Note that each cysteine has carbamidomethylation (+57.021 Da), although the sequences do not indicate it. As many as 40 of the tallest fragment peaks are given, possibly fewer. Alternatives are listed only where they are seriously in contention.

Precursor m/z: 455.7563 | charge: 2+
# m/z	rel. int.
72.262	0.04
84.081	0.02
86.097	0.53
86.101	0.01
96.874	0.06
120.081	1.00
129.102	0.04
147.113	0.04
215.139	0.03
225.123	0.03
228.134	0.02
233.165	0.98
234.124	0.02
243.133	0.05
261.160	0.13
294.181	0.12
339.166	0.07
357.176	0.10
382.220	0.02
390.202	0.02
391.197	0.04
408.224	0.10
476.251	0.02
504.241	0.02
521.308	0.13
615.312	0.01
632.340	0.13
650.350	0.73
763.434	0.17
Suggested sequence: FIELNFK (99%)
Formula: C45H67N9O11 | Theoretical neutral mass: 909.4960 Da | Error: +2.2 ppm | Matched intensity: 96% | Bonds covered: 6 of 6 | Order not shown by the fragments: none
Assigned peaks: 84.081 is imm K-NH3; 86.097 is imm L/I; 120.081 is imm F; 129.102 is y1-H2O; 147.113 is y1; 215.139 is internal-IE-CO; 225.123 is internal-IE-H2O; 228.134 is internal-LN; 233.165 is a2; 243.133 is internal-IE; 261.160 is b2; 294.181 is y2; 339.166 is internal-ELN-H2O; 357.176 is internal-ELN; 382.220 is y6²⁺; 390.202 is b3; 391.197 is y3-NH3; 408.224 is y3; 521.308 is y4; 632.340 is y5-H2O; 650.350 is y5; 763.434 is y6

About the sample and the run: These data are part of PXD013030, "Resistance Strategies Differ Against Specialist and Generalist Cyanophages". Protein digestion was performed with trypsin. Spectra from Q Exactive, fragmentation method HCD.